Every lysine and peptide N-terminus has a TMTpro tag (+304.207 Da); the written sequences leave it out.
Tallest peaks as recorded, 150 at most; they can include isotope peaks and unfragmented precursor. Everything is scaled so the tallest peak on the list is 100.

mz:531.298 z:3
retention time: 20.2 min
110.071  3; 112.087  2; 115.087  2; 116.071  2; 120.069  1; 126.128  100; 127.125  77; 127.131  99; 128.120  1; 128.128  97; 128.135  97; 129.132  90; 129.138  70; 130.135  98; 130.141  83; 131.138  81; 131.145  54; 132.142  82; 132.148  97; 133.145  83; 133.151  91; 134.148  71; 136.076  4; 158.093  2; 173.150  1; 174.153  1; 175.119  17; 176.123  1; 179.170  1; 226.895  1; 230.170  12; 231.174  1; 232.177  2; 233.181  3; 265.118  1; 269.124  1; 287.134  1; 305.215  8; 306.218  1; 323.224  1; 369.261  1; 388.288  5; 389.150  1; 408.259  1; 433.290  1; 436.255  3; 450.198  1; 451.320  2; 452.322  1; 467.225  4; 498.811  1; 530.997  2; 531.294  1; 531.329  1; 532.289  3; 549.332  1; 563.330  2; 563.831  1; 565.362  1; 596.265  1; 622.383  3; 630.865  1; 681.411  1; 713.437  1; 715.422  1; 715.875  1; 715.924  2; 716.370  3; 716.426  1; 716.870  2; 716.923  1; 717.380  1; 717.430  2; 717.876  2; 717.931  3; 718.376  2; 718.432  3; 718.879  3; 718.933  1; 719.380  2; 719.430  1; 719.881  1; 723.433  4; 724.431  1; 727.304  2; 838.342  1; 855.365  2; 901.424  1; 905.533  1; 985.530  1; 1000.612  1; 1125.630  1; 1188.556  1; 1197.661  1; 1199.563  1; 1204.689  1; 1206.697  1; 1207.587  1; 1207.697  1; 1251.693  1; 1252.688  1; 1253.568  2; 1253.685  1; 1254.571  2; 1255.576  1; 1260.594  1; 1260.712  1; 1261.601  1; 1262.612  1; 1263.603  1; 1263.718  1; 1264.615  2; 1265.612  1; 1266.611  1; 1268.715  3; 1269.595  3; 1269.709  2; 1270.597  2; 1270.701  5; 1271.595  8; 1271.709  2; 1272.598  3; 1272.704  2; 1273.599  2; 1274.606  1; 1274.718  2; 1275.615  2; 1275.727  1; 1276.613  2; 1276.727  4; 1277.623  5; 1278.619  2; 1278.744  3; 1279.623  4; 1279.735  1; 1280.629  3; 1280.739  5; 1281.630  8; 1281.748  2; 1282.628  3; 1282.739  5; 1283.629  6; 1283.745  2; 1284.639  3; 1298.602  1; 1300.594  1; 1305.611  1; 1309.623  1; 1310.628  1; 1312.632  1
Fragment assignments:
112.087 → imm(R-NH3)
126.128 → tag reporter
127.125 → tag reporter
127.131 → tag reporter
128.128 → tag reporter
128.135 → tag reporter
129.132 → tag reporter
129.138 → tag reporter
130.135 → tag reporter
130.141 → tag reporter
131.138 → tag reporter
131.145 → tag reporter
132.142 → tag reporter
132.148 → tag reporter
133.145 → tag reporter
133.151 → tag reporter
134.148 → tag reporter
136.076 → imm(Y)
158.093 → y1-NH3
175.119 → y1
176.123 → y1 iso1
287.134 → y2-NH3
305.215 → cleaved tag
306.218 → cleaved tag iso1
369.261 → b1 2+
433.290 → b2 2+
450.198 → y3-NH3
467.225 → y3
498.811 → b3 2+
531.294 → p 3+
563.330 → b4 2+
563.831 → b4 2+ iso1
596.265 → y4
727.304 → y5
838.342 → y6-NH3
855.365 → y6
1270.701 → b5-H2O
1271.709 → b5-H2O iso1
1272.704 → b5-H2O iso2
Proposed peptide: KQMEYER
Certainty: secure, 99%
Modifications: only the fixed ones
Molecular formula: C57[13C]14H116N14[15N]4O20S
Explained intensity: 87%
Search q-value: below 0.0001
Source protein: ATP-binding cassette sub-family F member 1 (ABCF1, Q8NE71)
Residues: 263-269
Measured neutral mass: 1590.872 Da
Order taken from the database: Y5-E6

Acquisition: Source organism: Homo sapiens. Sample details: strain: LNCaP; material: nuclear lysate. Proteins were proteolysed with trypsin. Instrument = Orbitrap Exploris 480; fragmentation = HCD.